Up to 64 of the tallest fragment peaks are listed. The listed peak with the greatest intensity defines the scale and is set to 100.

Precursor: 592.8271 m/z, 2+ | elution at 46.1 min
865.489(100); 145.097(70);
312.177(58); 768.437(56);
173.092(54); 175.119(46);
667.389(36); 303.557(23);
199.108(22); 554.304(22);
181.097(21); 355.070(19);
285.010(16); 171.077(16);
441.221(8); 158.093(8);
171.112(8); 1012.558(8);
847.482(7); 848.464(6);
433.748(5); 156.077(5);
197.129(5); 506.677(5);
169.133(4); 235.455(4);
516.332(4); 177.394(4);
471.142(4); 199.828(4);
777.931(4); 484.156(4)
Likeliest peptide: TAFPTLLEHR (confidence 99%)
Mods: none
Elemental formula: C54H85N15O15
Error: +4.0 ppm
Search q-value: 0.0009
Protein's organism: Equus caballus
Ions assigned: y7 865.489, a2 145.097, y2 312.177, y6 768.437, b2 173.092, y1 175.119, y5 667.389, PT internal 199.108, y4 554.304, PT-H2O internal 181.097, y3 441.221, y1-NH3 158.093, PT-CO internal 171.112, y8 1012.558, y7-H2O 847.482, y7-NH3 848.464

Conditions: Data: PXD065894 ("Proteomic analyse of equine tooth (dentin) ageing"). Taxon: Equus caballus. Recorded for this sample: material: dentin. Proteins were digested with trypsin. Measurements were performed with Q Exactive HF as the instrument.